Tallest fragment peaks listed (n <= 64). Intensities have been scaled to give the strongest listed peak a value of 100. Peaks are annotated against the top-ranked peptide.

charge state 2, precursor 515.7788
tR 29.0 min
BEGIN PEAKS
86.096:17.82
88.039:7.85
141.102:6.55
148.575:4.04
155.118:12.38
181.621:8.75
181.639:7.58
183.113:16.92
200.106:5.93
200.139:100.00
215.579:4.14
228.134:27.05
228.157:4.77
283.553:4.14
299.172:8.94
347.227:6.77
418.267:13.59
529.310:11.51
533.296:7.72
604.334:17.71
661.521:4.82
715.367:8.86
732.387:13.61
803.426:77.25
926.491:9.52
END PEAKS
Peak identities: 347.227 -> y3 | 418.267 -> y4 | 533.296 -> y5 | 604.334 -> y6 | 732.387 -> y7 | 803.426 -> y8 | 228.134 -> b2 | 299.172 -> b3 | 715.367 -> y7-NH3 | 200.139 -> a2 | 86.096 -> L/I immonium | 88.039 -> D immonium
Ranking:
* NIAQADASIK 0.99
Modifications: none
Formula: C43H75N13O16
Theoretical neutral mass: 1029.5455 Da
Precursor error: -2.4 ppm
Share of listed intensity explained: 75%
Backbone bonds with an ion: 6 of 9
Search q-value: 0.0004
Precursor neutral mass: 1029.543 Da
Residues the ladder does not order: N1-I2, S8-K10

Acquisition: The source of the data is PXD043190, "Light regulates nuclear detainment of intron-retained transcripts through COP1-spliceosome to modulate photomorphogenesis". Sample source (organism): Arabidopsis thaliana. The sample: genotype: DCS2 overexpression (YFP tag); treatment: immunoprecipitation bait DCS2 (YFP tag). Proteolytic enzyme: trypsin. Instrument = Orbitrap Fusion; fragmentation = HCD.